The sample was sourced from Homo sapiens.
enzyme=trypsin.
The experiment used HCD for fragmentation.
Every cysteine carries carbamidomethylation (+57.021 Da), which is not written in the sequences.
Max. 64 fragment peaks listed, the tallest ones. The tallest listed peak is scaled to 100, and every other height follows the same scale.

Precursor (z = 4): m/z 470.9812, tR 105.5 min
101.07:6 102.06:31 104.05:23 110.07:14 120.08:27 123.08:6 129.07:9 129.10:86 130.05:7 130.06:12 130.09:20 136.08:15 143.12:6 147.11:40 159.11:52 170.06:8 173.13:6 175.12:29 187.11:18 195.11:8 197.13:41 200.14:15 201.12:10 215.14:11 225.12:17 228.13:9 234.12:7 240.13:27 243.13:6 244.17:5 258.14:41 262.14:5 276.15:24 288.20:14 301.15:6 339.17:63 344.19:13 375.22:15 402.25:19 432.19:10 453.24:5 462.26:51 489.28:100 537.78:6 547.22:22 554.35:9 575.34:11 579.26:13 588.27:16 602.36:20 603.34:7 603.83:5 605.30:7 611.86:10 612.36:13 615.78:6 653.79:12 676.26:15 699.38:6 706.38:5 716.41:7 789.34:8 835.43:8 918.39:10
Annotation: y1 +K (147.11); y2 +E (276.15); y3 +V (375.22); y4 +S (462.26); y5 +L (575.34); y6 +M (706.38); y7 +E (835.43); b3 +KGD (301.15); b4 +M (432.19); b5 +D (547.22); b6 +E (676.26); b7 +L (789.34); b8 +E (918.39); b10^2+ +KE (588.27); b11^2+ +M (653.79); y1-H2O (129.10); y1-NH3 (130.09); y2-H2O (258.14); y9-H2O^2+ (537.78); b10-H2O^2+ (579.26); Imm-E (102.06); Imm-M (104.05)
Ranked matches:
1. KGDMDELEKEMLSVEK - very strong, 99%
Calculated monoisotopic mass: 1879.8907 Da
Error: +2.6 ppm
Protein: Structural maintenance of chromosomes protein 1A (SMC1A, Q14683)
Location: 330-345
Taxon: Homo sapiens
Order not shown by the fragments: K1-D3